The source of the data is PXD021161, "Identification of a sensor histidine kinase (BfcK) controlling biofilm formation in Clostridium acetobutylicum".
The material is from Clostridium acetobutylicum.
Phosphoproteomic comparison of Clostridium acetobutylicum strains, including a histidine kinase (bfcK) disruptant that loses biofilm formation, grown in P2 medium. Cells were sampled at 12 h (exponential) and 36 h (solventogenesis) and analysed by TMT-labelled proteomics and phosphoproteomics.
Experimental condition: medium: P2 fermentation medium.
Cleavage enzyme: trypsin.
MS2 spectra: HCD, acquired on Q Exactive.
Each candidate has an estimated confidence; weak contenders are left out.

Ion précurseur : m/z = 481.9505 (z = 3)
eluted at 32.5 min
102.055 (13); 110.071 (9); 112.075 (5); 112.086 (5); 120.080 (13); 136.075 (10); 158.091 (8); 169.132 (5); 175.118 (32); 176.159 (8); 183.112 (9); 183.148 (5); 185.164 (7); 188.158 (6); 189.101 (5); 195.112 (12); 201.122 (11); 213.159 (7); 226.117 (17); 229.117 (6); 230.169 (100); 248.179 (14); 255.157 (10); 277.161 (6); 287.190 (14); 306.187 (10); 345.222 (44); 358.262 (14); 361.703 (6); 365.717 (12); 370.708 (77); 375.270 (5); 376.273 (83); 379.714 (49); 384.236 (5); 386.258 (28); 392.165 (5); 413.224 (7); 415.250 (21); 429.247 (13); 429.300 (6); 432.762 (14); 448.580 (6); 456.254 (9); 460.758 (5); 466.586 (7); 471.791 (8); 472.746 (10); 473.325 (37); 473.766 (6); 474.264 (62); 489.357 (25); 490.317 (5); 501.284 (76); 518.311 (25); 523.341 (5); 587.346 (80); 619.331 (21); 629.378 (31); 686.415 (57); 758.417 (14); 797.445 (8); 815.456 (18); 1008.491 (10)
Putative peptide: GVDK[+229.1629]EVLEGLR
Estimated confidence: 99%
Modifications: a TMT 6/10/11-plex tag on K4
Chemical formula: C60[13C]4H111N16[15N]O20
Theoretical neutral mass: 1442.8296 Da
Matched intensity: 52%
Precursor neutral mass: 1442.830 Da
Order not fixed by the main ion series: G1-K4, G9-L10
Peak labels:
ion	m/z
tag ion	230.17
y5	587.35
b5-H2O²⁺	370.71
y4	474.26
y6	686.42
b5²⁺	379.71
y3	345.22
y1	175.12
b4	629.38
y7	815.46
b5	758.42
imm(E)	102.06
b6²⁺	429.25
int. EV-CO	201.12
b4-H2O²⁺	306.19
y4-H2O	456.25
y7-H2O	797.45
y1-NH3	158.09
int. VL-CO	185.16
int. VL	213.16
int. EV	229.12
imm(R-NH3)	112.09